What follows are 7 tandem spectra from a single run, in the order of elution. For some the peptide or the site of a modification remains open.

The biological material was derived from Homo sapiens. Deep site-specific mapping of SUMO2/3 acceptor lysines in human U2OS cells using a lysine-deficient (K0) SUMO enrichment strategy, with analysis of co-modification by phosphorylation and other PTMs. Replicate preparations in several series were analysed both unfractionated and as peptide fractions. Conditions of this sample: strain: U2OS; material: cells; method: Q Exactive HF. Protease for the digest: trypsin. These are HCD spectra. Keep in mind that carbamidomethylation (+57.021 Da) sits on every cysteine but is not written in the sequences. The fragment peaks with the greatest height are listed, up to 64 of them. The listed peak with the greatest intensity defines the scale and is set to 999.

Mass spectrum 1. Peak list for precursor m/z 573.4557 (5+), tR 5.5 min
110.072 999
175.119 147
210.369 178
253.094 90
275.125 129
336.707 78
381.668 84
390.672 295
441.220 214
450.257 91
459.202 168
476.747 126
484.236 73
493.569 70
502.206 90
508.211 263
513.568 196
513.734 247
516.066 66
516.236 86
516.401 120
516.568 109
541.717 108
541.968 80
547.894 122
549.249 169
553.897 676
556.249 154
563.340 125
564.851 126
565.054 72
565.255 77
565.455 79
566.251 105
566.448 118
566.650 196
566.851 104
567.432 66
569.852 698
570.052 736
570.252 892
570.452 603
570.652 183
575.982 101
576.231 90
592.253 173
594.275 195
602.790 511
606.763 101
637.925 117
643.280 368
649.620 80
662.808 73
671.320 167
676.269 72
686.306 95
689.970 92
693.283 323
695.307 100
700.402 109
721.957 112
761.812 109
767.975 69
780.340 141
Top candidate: [+43.0058]-RIHIHHDHDHHSDHEHHSDHER
Confidence: 0.99
PTMs: carbamylation on the N-terminus; Bond coverage: 15 of 21; Protein: Zinc transporter ZIP6 (SLC39A6, Q13433); Measured neutral mass: 2862.242 Da
Peak labels: 110.072 (imm H), 175.119 (y1), 253.094 (internal HD), 275.125 (internal HH), 381.668 (y6-H2O 2+), 390.672 (y6 2+), 441.220 (y3), 450.257 (b3), 459.202 (y7 2+), 476.747 (b7 2+), 493.569 (b11 3+), 508.211 (y12 3+), 553.897 (y13 3+), 556.249 (y4), 563.340 (b4), 569.852 (p-H2O 5+), 570.052 (p-NH3 5+), 570.252 (p-NH3 5+ M+1), 570.452 (p-NH3 5+ M+2), 570.652 (p-NH3 5+ M+3), 592.253 (y9 2+), 594.275 (b9-NH3 2+), 602.790 (b9 2+), 637.925 (y15 3+), 643.280 (y5), 649.620 (b15 3+), 662.808 (b10-NH3 2+), 671.320 (b10 2+), 676.269 (y16 3+), 693.283 (y11 2+), 695.307 (b16 3+), 700.402 (b5), 721.957 (y17 3+), 761.812 (y12 2+), 780.340 (y6)

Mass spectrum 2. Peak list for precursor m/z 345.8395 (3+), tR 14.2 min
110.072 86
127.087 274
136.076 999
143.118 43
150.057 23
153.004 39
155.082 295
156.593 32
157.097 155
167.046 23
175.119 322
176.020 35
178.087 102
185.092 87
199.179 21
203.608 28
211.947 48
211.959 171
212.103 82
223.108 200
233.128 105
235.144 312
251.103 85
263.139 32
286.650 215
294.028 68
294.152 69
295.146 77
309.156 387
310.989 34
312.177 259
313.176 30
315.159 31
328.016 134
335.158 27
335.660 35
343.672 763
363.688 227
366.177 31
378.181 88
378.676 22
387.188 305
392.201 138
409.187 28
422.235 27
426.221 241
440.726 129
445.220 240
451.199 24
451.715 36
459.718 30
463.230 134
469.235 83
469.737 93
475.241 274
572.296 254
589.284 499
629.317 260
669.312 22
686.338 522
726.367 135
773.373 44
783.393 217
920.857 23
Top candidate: VYSPYNHR
Confidence: 0.99
PTMs: none; Bond coverage: 6 of 7; Protein: E3 ubiquitin-protein ligase Topors (TOPORS, Q9NS56); Measured neutral mass: 1034.497 Da
Peak labels: 110.072 (imm H), 136.076 (imm Y), 156.593 (y2 2+), 157.097 (internal SP-CO), 175.119 (y1), 185.092 (internal SP), 223.108 (internal YS-CO), 235.144 (a2), 251.103 (internal YS), 263.139 (b2), 295.146 (y4 2+), 312.177 (y2), 335.158 (y5-NH3 2+), 343.672 (y5 2+), 378.181 (y6-H2O 2+), 378.676 (y6-NH3 2+), 387.188 (y6 2+), 426.221 (y3), 459.718 (y7-H2O 2+), 589.284 (y4), 669.312 (y5-NH3), 686.338 (y5), 773.373 (y6)

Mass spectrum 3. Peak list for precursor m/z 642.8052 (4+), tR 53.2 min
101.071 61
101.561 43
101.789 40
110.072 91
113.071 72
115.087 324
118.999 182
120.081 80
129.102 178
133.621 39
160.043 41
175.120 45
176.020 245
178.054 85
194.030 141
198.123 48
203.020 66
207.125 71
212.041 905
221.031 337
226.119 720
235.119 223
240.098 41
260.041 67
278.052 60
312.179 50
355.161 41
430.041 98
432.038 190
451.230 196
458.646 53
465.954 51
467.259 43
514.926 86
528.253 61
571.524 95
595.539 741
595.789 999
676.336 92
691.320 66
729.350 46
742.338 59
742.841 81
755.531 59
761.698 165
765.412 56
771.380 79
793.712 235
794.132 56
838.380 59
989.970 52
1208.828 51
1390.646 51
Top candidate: GMPPQSVVCKPQEPGHFYSEHR isolated at M+1
Confidence: 0.90
PTMs: only the fixed ones; Bond coverage: 7 of 21; Protein: Angiomotin (AMOT, Q4VCS5); Measured neutral mass: 2567.192 Da (M+1 peak)
Peak labels: 101.071 (imm Q), 110.072 (imm H), 120.081 (imm F), 175.120 (y1), 312.179 (y2), 528.253 (y4), 595.539 (y20 4+), 595.789 (y20 4+ M+1), 691.320 (y5), 742.338 (y12 2+), 742.841 (y12 2+ M+1), 793.712 (y20 3+), 838.380 (y6)

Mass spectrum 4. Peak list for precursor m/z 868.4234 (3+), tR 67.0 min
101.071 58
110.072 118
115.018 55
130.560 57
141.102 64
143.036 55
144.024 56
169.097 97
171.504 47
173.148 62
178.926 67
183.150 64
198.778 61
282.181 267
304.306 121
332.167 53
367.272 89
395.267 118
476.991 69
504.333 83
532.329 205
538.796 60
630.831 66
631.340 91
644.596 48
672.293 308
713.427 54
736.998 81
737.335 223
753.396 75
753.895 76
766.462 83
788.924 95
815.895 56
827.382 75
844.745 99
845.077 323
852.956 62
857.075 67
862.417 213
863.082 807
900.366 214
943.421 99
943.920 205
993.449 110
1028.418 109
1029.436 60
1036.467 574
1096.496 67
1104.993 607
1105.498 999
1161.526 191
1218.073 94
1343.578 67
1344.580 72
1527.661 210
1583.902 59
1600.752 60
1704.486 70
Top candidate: APLLHSVSRDPSPFAQSSNCYNR
Confidence: 0.90
PTMs: only the fixed ones; Bond coverage: 10 of 22; Protein: Methylcytosine dioxygenase TET3 (TET3, O43151); Measured neutral mass: 2602.248 Da
Peak labels: 101.071 (imm Q), 110.072 (imm H), 141.102 (a2), 169.097 (b2), 282.181 (b3), 367.272 (a4), 395.267 (b4), 504.333 (a5), 532.329 (b5), 538.796 (b10 2+), 630.831 (b12 2+), 672.293 (y11 2+), 844.745 (y22 3+), 862.417 (p-H2O 3+), 900.366 (y7), 943.421 (y16 2+), 943.920 (y16 2+ M+1), 1028.418 (y8), 1036.467 (y18 2+), 1096.496 (y19-NH3 2+), 1104.993 (y19 2+), 1105.498 (y19 2+ M+1), 1161.526 (y20 2+), 1218.073 (y21 2+), 1343.578 (y11), 1344.580 (y11 M+1), 1527.661 (y13)

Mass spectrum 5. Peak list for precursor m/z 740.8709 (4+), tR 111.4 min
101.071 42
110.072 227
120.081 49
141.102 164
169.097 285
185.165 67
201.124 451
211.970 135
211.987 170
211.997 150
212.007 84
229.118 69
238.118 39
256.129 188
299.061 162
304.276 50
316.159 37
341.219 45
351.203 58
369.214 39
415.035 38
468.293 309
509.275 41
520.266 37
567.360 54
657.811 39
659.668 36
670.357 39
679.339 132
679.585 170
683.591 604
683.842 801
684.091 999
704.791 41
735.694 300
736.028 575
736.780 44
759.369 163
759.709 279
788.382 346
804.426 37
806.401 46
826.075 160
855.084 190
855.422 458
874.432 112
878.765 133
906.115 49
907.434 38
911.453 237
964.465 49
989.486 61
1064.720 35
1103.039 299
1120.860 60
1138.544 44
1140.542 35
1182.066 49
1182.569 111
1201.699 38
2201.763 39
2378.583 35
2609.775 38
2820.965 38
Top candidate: DLPASLSAPMSAAHQLQAMHAQSAELQR isolated at M+1
Confidence: 0.85
Not ruled out: something else, probability 0.15
PTMs: none; Bond coverage: 10 of 27; Protein: Atrophin-1 (ATN1, P54259); Measured neutral mass: 2959.454 Da (M+1 peak)
Peak labels: 101.071 (imm Q), 110.072 (imm H), 201.124 (a2), 229.118 (b2), 238.118 (internal PAS-H2O), 256.129 (internal PAS), 369.214 (internal LPAS), 520.266 (y9 2+), 659.668 (y18 3+), 683.591 (y26 4+), 683.842 (y26 4+ M+1), 684.091 (y26 4+ M+2), 735.694 (y20 3+), 736.028 (y20 3+ M+1), 759.369 (y21 3+), 759.709 (y21 3+ M+1), 788.382 (y22 3+), 826.075 (y23 3+), 855.084 (y24 3+), 855.422 (y24 3+ M+1), 874.432 (y15 2+), 878.765 (y25 3+), 1103.039 (y20 2+), 1138.544 (y21 2+), 1182.066 (y22 2+), 1182.569 (y22 2+ M+1)

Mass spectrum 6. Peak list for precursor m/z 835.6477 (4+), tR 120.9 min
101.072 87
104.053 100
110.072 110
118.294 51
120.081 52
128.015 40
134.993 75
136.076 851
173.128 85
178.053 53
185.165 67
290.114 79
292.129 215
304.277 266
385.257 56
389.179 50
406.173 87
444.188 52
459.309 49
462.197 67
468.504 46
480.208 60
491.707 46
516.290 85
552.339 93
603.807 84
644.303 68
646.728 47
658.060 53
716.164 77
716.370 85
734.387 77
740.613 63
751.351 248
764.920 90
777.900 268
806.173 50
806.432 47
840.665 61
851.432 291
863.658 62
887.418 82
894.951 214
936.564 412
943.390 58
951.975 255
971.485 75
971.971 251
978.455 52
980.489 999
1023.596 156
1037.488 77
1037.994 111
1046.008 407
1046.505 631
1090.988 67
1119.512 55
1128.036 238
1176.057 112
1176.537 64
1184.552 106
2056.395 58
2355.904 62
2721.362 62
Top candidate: GSYTASIYQNYMGNSFSGYSHSPPLLQVNR isolated at M+1
Confidence: 0.90
PTMs: none; Bond coverage: 12 of 29; Protein: Nuclear factor interleukin-3-regulated protein (NFIL3, Q16649); Measured neutral mass: 3338.562 Da (M+1 peak)
Peak labels: 101.072 (imm Q), 104.053 (imm M), 110.072 (imm H), 120.081 (imm F), 136.076 (imm Y), 290.114 (b3-H2O), 292.129 (internal YQ), 406.173 (internal YQN), 462.197 (b5-H2O), 480.208 (b5), 516.290 (y4), 734.387 (y13 2+), 777.900 (y14 2+), 851.432 (y15 2+), 894.951 (y16 2+), 936.564 (y8), 951.975 (y17 2+), 971.485 (y18-H2O 2+), 971.971 (y18-NH3 2+), 980.489 (y18 2+), 1023.596 (y9), 1037.488 (y19-NH3 2+), 1037.994 (y19-NH3 2+ M+1), 1046.008 (y19 2+), 1046.505 (y19 2+ M+1), 1176.057 (y21-NH3 2+), 1184.552 (y21 2+)

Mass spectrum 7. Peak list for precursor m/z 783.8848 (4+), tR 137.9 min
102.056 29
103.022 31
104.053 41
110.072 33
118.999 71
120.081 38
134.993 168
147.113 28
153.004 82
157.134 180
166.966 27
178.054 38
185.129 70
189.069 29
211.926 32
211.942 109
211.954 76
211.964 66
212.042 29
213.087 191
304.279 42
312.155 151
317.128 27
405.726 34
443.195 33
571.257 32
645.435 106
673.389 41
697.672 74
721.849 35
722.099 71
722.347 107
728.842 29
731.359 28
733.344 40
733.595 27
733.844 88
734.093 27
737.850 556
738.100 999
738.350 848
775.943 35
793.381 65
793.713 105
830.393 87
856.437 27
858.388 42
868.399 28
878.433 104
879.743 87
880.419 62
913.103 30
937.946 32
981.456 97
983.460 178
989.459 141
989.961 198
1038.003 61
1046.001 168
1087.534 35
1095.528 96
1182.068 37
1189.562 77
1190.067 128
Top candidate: ALPDVMQGM[+15.9949]VLSSMQHFSEAFHQVLGEK
Confidence: 0.55
Not ruled out: ALPDVMQGMVLSSM[+15.9949]QHFSEAFHQVLGEK, probability 0.25; ALPDVM[+15.9949]QGMVLSSMQHFSEAFHQVLGEK, probability 0.10
The fragments leave the site open.
Protein: BCL11 transcription factor A (BCL11A, Q9H165); Measured neutral mass: 3131.510 Da
Peak labels for the first candidate: 102.056 (imm E), 104.053 (imm M), 110.072 (imm H), 120.081 (imm F), 147.113 (y1), 157.134 (a2), 185.129 (b2), 312.155 (internal PDV), 317.128 (internal MQG), 405.726 (y7 2+), 443.195 (internal PDVM), 571.257 (internal PDVMQ), 673.389 (y6), 737.850 (y26 4+), 738.100 (y26 4+ M+1), 738.350 (b7-NH3), 793.381 (y21 3+), 793.713 (y21 3+ M+1), 879.743 (y23 3+), 937.946 (y16 2+), 981.456 (y17 2+), 983.460 (y26 3+), 1038.003 (y18 2+), 1087.534 (y19 2+), 1189.562 (y21 2+), 1190.067 (y21 2+ M+1)